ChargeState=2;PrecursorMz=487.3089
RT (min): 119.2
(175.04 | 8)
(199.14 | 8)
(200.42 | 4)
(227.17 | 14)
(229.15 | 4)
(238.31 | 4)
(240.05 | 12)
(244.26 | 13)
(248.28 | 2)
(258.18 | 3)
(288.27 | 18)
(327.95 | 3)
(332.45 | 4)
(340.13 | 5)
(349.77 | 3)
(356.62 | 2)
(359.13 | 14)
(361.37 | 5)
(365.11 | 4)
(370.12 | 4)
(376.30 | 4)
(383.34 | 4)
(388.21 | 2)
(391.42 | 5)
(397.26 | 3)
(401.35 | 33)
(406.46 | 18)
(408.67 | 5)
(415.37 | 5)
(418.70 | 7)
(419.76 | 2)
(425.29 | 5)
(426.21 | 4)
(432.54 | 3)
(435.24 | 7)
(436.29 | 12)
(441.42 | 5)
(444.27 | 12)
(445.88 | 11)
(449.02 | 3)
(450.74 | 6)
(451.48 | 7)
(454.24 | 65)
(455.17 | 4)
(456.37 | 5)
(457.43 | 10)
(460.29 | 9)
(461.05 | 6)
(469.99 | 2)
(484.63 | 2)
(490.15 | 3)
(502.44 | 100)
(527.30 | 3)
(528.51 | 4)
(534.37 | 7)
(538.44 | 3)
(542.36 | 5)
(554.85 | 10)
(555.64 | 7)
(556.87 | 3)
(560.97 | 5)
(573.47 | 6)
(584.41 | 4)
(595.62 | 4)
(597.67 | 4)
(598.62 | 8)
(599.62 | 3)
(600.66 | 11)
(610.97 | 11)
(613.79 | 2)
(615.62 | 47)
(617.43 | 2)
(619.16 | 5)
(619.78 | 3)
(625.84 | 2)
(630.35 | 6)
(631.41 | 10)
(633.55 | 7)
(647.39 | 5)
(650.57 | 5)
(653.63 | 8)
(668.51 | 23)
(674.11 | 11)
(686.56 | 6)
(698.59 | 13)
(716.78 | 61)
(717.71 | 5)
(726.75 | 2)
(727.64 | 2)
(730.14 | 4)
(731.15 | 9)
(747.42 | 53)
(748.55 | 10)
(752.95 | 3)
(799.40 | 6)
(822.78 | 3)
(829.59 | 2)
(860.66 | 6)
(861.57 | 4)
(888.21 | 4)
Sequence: GSLTLTLLR
Match confidence: confident
Could also be: -
PTMs: none; Formula: C43H80N12O13; Monoisotopic mass: 972.5968 Da; Error: +6.6 ppm; Intensity explained: 47%; Cleavages seen: 7 of 8; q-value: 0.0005; Source protein: Intercellular adhesion molecule 5 (ICAM5, A0AAA9S660); Taxon: Bos taurus; Residues whose order the peaks leave open: G1-S2
Matched peaks: 175.04 (y_1), 288.27 (y_2), 401.35 (y_3), 502.44 (y_4), 615.62 (y_5), 716.78 (y_6), 829.59 (y_7), 258.18 (b_3), 573.47 (b_6), 686.56 (b_7), 698.59 (y_6-H2O), 406.46 (y_7-H2O 2+), 240.05 (b_3-H2O), 454.24 (b_5-H2O), 668.51 (b_7-H2O), 359.13 (b_4 or y_6 2+), 455.17 (b_5-H2O isotope), 717.71 (y_6 isotope)

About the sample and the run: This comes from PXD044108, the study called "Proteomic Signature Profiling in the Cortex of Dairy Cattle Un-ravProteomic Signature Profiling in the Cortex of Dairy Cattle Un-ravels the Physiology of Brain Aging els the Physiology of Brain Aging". The material is from Bos taurus. Recorded for this sample: material: brain cortex; health: healthy; treatment: aged (16-24 years). Proteolytic enzyme: trypsin. Which instrument and fragmentation? LTQ Orbitrap and CID. MS2 resolution: low (0.5 m/z tolerance).